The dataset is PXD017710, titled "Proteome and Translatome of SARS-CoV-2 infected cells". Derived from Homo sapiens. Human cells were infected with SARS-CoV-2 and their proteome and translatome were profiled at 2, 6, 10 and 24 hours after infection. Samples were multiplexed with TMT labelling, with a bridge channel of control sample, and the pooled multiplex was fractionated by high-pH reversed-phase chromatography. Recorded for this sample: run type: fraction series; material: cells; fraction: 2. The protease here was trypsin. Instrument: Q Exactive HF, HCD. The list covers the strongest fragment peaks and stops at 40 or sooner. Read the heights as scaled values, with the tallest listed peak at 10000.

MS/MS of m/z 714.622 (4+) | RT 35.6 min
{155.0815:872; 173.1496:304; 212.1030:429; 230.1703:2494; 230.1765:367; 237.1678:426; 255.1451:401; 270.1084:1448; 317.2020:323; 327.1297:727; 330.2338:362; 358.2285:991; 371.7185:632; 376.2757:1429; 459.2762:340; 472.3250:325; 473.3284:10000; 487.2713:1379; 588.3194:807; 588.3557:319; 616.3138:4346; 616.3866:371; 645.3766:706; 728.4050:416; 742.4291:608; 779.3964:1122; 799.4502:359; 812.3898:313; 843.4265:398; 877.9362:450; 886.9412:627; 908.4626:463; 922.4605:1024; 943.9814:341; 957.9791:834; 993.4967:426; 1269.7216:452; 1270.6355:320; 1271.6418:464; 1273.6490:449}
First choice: [TMT6plex]-QEEPPPGPQRPDQSAAAAGPGDPK[TMT6plex]
Estimated confidence: 99%
Alternatives: nothing close
Modified residues: a TMT 6/10/11-plex tag on the N-terminus and a TMT 6/10/11-plex tag on K24
Bonds covered: 15 of 23
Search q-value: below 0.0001
Organism: Homo sapiens
Observed mass: 2854.459 Da
Peaks accounted for: 155.0815 -> internal PG; 212.1030 -> internal GPG; 230.1703 -> cleaved tag; 237.1678 -> y2²⁺; 270.1084 -> internal PGD; 327.1297 -> internal GPGD; 330.2338 -> a1; 358.2285 -> b1; 371.7185 -> y5²⁺; 376.2757 -> y1; 459.2762 -> a2; 473.3284 -> y2; 487.2713 -> b2; 588.3194 -> a3; 588.3557 -> y3; 616.3138 -> b3; 645.3766 -> y4; 742.4291 -> y5; 779.3964 -> b12²⁺; 799.4502 -> y6; 843.4265 -> b13²⁺; 877.9362 -> b14-H2O²⁺; 886.9412 -> b14²⁺; 922.4605 -> b15²⁺; 957.9791 -> b16²⁺; 993.4967 -> b17²⁺